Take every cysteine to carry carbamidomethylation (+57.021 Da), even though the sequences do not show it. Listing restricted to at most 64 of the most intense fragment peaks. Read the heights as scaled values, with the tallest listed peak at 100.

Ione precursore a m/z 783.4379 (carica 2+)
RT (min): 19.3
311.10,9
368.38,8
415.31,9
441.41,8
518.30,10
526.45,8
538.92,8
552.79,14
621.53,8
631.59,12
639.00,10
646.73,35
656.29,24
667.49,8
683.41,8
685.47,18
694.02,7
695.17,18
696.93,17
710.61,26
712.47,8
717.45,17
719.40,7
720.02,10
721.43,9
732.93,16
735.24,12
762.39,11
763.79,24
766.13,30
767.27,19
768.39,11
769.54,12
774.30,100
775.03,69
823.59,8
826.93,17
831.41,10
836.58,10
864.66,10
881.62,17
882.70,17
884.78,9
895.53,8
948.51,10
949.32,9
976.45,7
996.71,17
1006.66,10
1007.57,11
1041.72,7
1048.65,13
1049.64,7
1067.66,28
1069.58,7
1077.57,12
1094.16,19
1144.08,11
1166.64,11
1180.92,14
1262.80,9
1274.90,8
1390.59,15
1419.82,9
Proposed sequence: LGSQLADLHLENKK
Est. probability: 99%
Other contenders: -
Modified residues: none
Intensity explained: 33%
Bonds covered: 7 of 13
Fragment assignments: 368.38 is b4-H2O; 441.41 is y7^2; 518.30 is y4; 631.59 is y5; 646.73 is b12^2; 667.49 is b7-H2O; 685.47 is b7; 710.61 is b13^2; 774.30 is precursor-H2O^2; 881.62 is y7; 996.71 is y8; 1048.65 is b10; 1067.66 is y9; 1274.90 is b12-NH3; 1419.82 is b13

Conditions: The biological material was derived from Rattus norvegicus. Conditions of this sample: strain: Brown Norway; material: retina; health: ocular hypertension; treatment: hypertonic saline episcleral vein injection; time: 3 weeks after ocular hypertension. Enzyme used for proteolysis: trypsin. Analysis was carried out on LTQ Orbitrap Velos. Fragment tolerance: 0.5 m/z.